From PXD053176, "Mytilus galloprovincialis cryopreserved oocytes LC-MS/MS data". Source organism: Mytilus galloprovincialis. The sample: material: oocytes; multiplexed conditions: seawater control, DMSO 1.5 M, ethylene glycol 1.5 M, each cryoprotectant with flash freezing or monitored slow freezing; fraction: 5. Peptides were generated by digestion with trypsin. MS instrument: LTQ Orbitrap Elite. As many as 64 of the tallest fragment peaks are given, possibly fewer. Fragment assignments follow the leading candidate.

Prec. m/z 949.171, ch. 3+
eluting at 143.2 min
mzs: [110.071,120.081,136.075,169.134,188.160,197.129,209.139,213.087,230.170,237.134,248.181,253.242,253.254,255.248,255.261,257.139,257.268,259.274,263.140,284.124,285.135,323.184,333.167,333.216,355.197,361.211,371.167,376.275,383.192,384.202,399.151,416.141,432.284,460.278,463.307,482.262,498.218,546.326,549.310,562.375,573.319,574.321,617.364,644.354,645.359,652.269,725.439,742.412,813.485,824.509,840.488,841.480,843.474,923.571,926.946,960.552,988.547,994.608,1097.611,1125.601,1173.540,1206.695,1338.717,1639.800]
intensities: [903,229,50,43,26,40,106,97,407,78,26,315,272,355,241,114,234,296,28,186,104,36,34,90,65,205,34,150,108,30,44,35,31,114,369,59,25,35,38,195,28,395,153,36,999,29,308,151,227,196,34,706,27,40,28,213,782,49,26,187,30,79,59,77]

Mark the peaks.
376.275 -> y1 +K(tmt); 463.307 -> y2 +S; 562.375 -> y3 +V; 725.439 -> y4 +Y; 824.509 -> y5 +V; 923.571 -> y6 +V; 994.608 -> y7 +A; 1206.695 -> y9 +PD; 361.211 -> b1 +(tmt)-M; 460.278 -> b2 +V; 574.321 -> b3 +N; 645.359 -> b4 +A; 742.412 -> b5 +P; 841.480 -> b6 +V; 988.547 -> b7 +F; 1125.601 -> b8 +H; 1338.717 -> b10 +VN; 1639.800 -> b13 +ADD; 333.216 -> a1; 432.284 -> a2; 546.326 -> a3; 617.364 -> a4; 813.485 -> a6; 960.552 -> a7; 1097.611 -> a8; 169.134 -> internal PV-CO; 197.129 -> internal PV; 209.139 -> internal HV-CO; 213.087 -> internal DP; 237.134 -> internal HV; 257.139 -> internal FH-CO; 263.140 -> internal VY; 284.124 -> internal PDA; 285.135 -> internal FH; 383.192 -> internal PDAV; 384.202 -> internal VFH; 399.151 -> internal ADDP; 416.141 -> internal NADD; 482.262 -> internal PDAVV; 110.071 -> imm H; 120.081 -> imm F; 136.075 -> imm Y; 230.170 -> tag ion

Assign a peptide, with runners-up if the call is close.
(tmt)-MVNAPVFHVNADDPDAVVYVSK(tmt)
Est. probability: 99%

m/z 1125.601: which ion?
What appears at m/z 1125.601 is b8, namely the first 8 residues (MVNAPVFH), charge 1+.

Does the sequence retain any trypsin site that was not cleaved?
None.